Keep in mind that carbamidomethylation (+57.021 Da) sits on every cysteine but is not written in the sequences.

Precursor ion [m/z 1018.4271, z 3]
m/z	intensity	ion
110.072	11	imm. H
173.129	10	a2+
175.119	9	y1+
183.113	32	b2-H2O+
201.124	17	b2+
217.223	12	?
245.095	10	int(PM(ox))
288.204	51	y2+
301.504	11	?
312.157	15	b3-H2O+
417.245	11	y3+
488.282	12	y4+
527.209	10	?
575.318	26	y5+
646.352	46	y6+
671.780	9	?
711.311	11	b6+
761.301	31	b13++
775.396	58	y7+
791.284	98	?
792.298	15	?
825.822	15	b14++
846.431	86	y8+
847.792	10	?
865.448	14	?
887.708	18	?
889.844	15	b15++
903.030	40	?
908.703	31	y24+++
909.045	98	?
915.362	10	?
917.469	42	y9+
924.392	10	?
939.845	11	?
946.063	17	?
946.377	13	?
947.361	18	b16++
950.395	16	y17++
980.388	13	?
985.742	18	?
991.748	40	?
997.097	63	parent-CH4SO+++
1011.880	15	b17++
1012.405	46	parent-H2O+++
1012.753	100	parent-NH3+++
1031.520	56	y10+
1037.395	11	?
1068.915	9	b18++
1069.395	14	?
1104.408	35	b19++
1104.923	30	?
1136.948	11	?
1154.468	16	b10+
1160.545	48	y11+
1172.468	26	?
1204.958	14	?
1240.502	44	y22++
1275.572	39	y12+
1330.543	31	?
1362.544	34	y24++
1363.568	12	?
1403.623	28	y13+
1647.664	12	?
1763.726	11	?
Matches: {"VTEPM(ox)HAENEHDDEQDENAAEASAELR": "99%"}
Mass error: +0.2 ppm; Bonds covered: 19 of 26; Neutral mass: 3052.259 Da; Specificity: one end was not made by the enzyme; Residues whose order the peaks leave open: V1-T2, P4-M5, A7-E10, H11-D13

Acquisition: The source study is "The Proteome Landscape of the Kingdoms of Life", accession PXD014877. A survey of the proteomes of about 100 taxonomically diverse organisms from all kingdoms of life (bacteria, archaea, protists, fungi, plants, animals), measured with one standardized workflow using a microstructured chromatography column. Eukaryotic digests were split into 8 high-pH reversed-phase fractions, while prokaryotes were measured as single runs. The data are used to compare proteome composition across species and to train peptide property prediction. The sample: organism: Gallus gallus; fraction: high-pH fraction 7. Proteins were cut into peptides with trypsin. The fragmentation method was HCD, and the measurements were made on Q Exactive.